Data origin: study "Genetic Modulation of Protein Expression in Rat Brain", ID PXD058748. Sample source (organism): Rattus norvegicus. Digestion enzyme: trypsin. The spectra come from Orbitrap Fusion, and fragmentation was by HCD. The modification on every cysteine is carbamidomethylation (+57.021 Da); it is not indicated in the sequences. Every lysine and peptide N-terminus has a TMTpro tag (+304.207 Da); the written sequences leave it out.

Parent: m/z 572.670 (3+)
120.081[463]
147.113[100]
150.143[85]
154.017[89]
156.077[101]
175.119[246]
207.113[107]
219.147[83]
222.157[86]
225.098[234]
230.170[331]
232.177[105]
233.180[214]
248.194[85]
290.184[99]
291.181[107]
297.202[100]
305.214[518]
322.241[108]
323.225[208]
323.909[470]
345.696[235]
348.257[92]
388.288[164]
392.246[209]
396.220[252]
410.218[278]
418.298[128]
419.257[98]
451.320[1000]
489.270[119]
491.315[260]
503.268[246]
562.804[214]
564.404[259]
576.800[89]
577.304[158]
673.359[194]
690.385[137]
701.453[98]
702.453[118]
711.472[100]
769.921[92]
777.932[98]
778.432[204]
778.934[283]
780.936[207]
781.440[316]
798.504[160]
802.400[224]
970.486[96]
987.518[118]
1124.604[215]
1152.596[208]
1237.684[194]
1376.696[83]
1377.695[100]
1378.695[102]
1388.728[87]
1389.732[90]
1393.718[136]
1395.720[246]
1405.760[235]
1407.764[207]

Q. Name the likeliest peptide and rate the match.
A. NRDEVSFIK
Certainty: confident, 99%

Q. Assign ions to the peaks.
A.
m/z 451.32: y1
m/z 305.21: tag ion
m/z 120.08: immonium F
m/z 410.22: b4^2
m/z 564.40: y2
m/z 503.27: b6^2
m/z 345.70: b3^2
m/z 802.40: b4-NH3
m/z 1124.60: a7
m/z 1152.60: b7
m/z 673.36: b3-NH3
m/z 798.50: y4
m/z 690.39: b3
m/z 987.52: b6-H2O
m/z 711.47: y3
m/z 419.26: b1
m/z 576.80: b7^2

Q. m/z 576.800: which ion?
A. The peak at m/z 576.800 belongs to b7^2, i.e. the first 7 residues (NRDEVSF), charge 2+.

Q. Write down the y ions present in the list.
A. y1, y2, y3 and y4.

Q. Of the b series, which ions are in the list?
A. b1, b3, b4, b6 and b7.

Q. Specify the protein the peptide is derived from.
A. Small nuclear ribonucleoprotein U11/U12 subunit 25 (Snrnp25, D3ZE11), residues 147 to 155.